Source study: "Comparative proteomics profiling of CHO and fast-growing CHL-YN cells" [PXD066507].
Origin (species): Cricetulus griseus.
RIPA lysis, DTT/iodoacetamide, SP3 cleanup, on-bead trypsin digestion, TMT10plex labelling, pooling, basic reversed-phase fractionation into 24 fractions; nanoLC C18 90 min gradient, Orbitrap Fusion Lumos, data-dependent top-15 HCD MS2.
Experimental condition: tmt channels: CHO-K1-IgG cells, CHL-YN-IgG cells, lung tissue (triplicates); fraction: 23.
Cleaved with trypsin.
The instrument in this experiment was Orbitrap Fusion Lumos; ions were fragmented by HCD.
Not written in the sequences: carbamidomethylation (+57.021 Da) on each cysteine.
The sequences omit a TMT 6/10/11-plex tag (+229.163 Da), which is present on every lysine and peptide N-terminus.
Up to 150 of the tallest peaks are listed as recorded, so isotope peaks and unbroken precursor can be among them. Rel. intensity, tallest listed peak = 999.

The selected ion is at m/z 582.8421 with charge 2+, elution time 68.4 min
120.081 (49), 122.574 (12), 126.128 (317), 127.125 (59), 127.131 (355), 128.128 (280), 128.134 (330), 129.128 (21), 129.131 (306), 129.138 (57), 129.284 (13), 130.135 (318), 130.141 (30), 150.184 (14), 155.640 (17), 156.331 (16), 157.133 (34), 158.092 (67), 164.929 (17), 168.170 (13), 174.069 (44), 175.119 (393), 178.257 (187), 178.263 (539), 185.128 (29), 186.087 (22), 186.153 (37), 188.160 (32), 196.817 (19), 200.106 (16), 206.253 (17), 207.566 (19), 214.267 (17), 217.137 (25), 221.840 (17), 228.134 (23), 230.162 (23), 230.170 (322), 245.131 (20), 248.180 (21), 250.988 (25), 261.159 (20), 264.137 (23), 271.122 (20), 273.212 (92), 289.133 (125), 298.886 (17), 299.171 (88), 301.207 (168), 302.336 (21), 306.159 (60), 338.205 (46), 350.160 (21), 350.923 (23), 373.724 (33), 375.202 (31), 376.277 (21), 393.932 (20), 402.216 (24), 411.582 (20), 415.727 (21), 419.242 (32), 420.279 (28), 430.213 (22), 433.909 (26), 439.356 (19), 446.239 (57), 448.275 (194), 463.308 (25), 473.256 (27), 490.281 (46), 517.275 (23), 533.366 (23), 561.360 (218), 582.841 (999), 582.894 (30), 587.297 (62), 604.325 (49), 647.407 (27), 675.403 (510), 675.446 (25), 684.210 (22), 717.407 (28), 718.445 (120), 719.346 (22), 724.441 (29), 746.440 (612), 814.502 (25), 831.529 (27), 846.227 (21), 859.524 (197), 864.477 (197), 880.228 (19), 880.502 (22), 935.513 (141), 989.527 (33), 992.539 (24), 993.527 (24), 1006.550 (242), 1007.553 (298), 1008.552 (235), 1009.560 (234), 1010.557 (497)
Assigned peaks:
175.119 y1
306.159 y2
419.242 y3
490.281 y4
604.325 y5
717.407 y6
864.477 y7
301.207 b1
448.275 b2
561.360 b3
675.403 b4
746.440 b5
859.524 b6
158.092 y1-NH3
289.133 y2-NH3
402.216 y3-NH3
473.256 y4-NH3
587.297 y5-NH3
273.212 a1
420.279 a2
533.366 a3
647.407 a4
718.445 a5
831.529 a6
582.841 precursor^2+
157.133 int(AI-CO)
185.128 int(AI)
186.087 int(NA)
217.137 int(IM-CO)
228.134 int(LN)
245.131 int(IM)
261.159 int(FL)
299.171 int(LNA)
375.202 int(FLN)
430.213 int(NAIM)
446.239 int(FLNA)
120.081 imm. F
230.170 whole tag
126.128 tag reporter
127.125 tag reporter
127.131 tag reporter
128.128 tag reporter
128.134 tag reporter
129.128 tag reporter
129.131 tag reporter
129.138 tag reporter
130.135 tag reporter
130.141 tag reporter
Proposed peptide: AFLNAIMR
Assignment confidence: firm
Modified residues: only the fixed ones
Formula: C50[13C]4H90N13[15N]O12S
Theoretical neutral mass: 1163.6688 Da
Share of listed intensity explained: 67%
Backbone bonds with an ion: 7 of 7
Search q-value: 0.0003
Neutral mass: 1163.670 Da
Residues whose order the peaks leave open: none